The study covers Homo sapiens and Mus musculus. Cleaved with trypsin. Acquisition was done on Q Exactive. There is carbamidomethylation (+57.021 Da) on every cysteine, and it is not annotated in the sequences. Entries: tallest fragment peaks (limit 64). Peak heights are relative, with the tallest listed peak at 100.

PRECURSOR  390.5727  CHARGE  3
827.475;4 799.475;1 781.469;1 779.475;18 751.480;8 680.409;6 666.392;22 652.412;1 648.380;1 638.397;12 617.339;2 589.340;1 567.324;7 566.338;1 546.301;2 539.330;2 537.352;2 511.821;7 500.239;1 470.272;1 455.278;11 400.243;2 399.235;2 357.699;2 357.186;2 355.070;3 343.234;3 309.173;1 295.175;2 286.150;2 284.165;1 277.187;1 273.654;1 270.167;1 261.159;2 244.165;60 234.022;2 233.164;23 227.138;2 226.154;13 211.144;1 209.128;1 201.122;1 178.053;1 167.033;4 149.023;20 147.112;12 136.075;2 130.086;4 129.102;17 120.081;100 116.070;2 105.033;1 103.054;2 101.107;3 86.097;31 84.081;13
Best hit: FIERAPLVPK
Probability: 99%
Modifications: none; Formula: C56H92N14O13; Neutral mass: 1168.696 Da; Residues whose order the peaks leave open: E3-R4
Labelled peaks:
84.081,immonium K-NH3
86.097,immonium L/I
101.107,immonium K
120.081,immonium F
129.102,y1-H2O
130.086,y1-NH3
147.112,y1
211.144,internal PL
226.154,y2-H2O
227.138,y2-NH3
233.164,a2
244.165,y2
261.159,b2
273.654,b4 2+
277.187,y5 2+
286.150,internal ER
309.173,b5 2+
343.234,y3
357.186,internal ERA
357.699,b6 2+
399.235,internal IER
455.278,y8 2+
470.272,internal IERA
511.821,y9 2+
546.301,b4
589.340,a5
617.339,b5
799.475,a7
827.475,b7